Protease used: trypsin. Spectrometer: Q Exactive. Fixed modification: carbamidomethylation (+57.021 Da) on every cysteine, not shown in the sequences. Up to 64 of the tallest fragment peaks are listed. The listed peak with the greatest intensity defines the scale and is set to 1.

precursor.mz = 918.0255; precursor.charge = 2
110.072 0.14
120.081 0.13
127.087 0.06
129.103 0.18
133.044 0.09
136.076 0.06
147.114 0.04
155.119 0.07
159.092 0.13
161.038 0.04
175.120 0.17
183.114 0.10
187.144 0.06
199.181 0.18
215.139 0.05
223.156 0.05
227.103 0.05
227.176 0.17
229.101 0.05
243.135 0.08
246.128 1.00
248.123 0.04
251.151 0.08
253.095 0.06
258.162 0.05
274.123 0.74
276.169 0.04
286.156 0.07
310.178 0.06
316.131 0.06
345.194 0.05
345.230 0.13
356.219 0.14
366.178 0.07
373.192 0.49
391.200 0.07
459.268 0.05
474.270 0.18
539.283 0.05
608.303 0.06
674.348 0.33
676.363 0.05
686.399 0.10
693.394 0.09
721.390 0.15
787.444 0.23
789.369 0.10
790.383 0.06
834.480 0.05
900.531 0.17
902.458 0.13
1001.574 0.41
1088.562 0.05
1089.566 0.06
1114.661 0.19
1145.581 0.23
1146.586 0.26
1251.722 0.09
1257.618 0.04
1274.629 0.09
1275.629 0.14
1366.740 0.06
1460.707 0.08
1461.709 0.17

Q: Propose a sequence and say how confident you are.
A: IIELDHLTITGAVNLGR
Estimated confidence: 0.99
Competing matches: none found

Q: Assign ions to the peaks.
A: y1 +R 175.120, y3 +LG 345.230, y4 +N 459.268, y7 +GAV 686.399, y8 +T 787.444, y9 +I 900.531, y10 +T 1001.574, y11 +L 1114.661, y12 +H 1251.722, y13 +D 1366.740, b2 +II 227.176, b3 +E 356.219, b6 +LDH 721.390, b7 +L 834.480, a2 199.181, a6 693.394, int(LDH) 366.178, imm. H 110.072

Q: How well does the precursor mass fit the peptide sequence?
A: theoretical_mz=918.0229; error=+2.8 ppm.

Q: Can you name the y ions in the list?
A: y1, y3, y4, y7, y8, y9, y10, y11, y12 and y13.